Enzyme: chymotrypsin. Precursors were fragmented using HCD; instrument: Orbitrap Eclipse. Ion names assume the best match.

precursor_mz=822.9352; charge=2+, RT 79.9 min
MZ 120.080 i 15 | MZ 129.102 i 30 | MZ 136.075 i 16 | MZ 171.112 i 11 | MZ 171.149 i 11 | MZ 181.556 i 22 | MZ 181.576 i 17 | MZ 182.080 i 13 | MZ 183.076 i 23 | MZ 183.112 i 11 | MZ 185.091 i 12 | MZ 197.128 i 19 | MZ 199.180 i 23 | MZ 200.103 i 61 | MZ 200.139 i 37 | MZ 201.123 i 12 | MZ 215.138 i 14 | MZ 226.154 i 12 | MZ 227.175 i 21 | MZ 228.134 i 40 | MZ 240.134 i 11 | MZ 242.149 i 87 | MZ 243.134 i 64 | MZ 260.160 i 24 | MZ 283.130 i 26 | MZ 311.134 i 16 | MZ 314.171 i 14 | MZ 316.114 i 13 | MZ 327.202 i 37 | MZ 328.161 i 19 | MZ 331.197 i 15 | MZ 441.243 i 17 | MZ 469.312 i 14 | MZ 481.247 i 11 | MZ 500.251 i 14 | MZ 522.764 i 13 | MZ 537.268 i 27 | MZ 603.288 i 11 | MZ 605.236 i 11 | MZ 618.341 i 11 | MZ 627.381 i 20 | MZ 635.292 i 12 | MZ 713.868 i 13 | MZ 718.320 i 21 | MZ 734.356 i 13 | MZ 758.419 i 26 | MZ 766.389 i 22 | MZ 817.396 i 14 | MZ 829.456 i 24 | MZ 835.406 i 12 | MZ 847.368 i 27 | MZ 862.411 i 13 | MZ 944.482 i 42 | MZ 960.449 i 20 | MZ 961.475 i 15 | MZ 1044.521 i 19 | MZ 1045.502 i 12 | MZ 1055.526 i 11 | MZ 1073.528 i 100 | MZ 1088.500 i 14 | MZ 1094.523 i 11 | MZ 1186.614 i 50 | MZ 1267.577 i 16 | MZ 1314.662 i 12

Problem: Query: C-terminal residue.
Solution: It is leucine or isoleucine (L/I).

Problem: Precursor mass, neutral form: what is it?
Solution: The neutral mass is 1643.856 Da, from (m/z − 1.00728) × 2.

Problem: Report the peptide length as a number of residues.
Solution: 15 residues in total.

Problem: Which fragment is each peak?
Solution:
y2 +QL	260.160
y3 +A	331.197
y14(2+)	766.389
b2 +LL	227.175
b4 +NK	469.312
b6 +SA	627.381
b7 +M	758.419
b8 +A	829.456
b9 +D	944.482
b10 +E	1073.528
b10(2+)	537.268
b11 +I	1186.614
b12 +Q	1314.662
y2-H2O	242.149
y2-NH3	243.134
y3-NH3	314.171
y4-H2O	441.243
b10-H2O	1055.526
a2	199.180
internal ADE	316.114
internal QAQ	328.161

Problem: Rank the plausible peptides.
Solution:
1. LLNKSAMADEIQAQL, confident

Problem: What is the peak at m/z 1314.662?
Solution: You are looking at b12 at m/z 1314.662, which corresponds to the first 12 residues (LLNKSAMADEIQ), charge 1+.

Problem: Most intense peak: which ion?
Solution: m/z 1073.528 corresponds to b10, i.e. the first 10 residues (LLNKSAMADE), charge 1+.

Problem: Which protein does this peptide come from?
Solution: Spectrin beta chain, non-erythrocytic 4 (SPTBN4, Q9H254), residues 2009 to 2023.

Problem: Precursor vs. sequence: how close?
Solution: Calc. m/z 822.9349, error +0.4 ppm.